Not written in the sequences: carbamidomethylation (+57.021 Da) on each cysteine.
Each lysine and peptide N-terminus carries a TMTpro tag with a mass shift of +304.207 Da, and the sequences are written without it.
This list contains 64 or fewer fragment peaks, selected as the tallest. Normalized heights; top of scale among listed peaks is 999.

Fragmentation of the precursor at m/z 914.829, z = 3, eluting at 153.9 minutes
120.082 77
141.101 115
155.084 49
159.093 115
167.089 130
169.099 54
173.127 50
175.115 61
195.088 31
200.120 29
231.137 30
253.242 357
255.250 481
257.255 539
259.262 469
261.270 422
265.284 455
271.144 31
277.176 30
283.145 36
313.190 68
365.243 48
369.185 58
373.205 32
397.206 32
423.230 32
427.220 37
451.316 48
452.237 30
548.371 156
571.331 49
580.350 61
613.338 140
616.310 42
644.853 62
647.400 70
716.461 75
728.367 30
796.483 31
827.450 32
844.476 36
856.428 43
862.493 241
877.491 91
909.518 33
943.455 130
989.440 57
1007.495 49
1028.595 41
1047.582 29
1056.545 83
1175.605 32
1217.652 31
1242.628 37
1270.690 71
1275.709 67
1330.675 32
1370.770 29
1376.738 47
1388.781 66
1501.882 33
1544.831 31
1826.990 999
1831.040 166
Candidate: TLQGGTPSLEVLWLSQDPAAQAR (high, 90%)
Modifications: only the fixed ones
Matched intensity: 14%
Bond coverage: 8 of 22
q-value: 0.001
Neutral mass: 2741.465 Da
Peptide ends: one end was not made by the enzyme
Order not shown by the fragments: T1-Q3, G4-T6, P7-L12, P18-R23
Marked peaks:
159.093 immonium W
613.338 y6
647.400 b3
728.367 y7
844.476 b6-H2O
856.428 y8
862.493 b6
943.455 y9
1056.545 y10
1242.628 y11
1270.690 b10-H2O
1370.770 b11-NH3

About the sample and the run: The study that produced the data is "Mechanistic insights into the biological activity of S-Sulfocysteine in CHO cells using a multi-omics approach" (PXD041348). Sample: Cricetulus griseus. Sample details: run type: fraction series; strain: CHO-K1 GS; material: cells; extract: tryptic peptides, high pH reversed-phase fraction; fraction: fraction 3. The digesting enzyme was trypsin. Data were collected on timsTOF Pro.